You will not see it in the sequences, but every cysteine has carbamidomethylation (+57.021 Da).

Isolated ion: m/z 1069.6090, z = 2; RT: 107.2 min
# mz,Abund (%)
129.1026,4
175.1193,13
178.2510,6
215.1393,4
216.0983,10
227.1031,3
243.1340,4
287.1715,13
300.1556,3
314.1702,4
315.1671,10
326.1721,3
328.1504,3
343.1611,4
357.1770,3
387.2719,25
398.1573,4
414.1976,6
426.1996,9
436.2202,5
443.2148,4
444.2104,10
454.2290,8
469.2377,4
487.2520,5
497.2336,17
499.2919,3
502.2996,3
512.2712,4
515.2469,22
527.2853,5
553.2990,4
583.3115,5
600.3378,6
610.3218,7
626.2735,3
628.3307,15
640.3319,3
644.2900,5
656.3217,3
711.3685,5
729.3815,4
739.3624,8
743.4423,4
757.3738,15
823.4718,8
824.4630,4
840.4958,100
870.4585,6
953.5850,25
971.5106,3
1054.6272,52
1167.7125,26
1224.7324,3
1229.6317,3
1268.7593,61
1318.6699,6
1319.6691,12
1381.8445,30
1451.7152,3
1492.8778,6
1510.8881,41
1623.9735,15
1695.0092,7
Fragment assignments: 175.1193 = y1; 387.2719 = y3; 502.2996 = y4; 743.4423 = y7; 840.4958 = y8; 953.5850 = y9; 1054.6272 = y10; 1167.7125 = y11; 1268.7593 = y12; 1381.8445 = y13; 1510.8881 = y14; 1623.9735 = y15; 1695.0092 = y16; 216.0983 = b3; 315.1671 = b4; 444.2104 = b5; 515.2469 = b6; 628.3307 = b7; 757.3738 = b8; 870.4585 = b9; 971.5106 = b10; 823.4718 = y8-NH3; 1492.8778 = y14-H2O; 426.1996 = b5-H2O; 497.2336 = b6-H2O; 610.3218 = b7-H2O; 739.3624 = b8-H2O; 287.1715 = a4; 487.2520 = a6; 600.3378 = a7; 729.3815 = a8; 215.1393 = internal IT; 243.1340 = internal IE; 300.1556 = internal VEA; 314.1702 = internal EAI; 343.1611 = internal GGVE; 357.1770 = internal GVEA; 443.2148 = internal EAIE; 454.2290 = internal PGALD; 553.2990 = internal PGALDV
Interpretation: TGGVEAIEITLTIPGALDVIR
Conf.: 99%
PTMs: none
Molecular formula: C95H164N24O31
Theoretical neutral mass: 2137.1994 Da
Error: +1.9 ppm
Bond coverage: 15 of 20
Protein's organism: Moorella thermoacetica
Precursor neutral mass: 2137.203 Da

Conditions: The sample material stems from Moorella thermoacetica ATCC 39073. Sample conditions: strain: ATCC 39073. Digested with trypsin. Spectra were acquired by HCD fragmentation; the instrument was Orbitrap Fusion Lumos.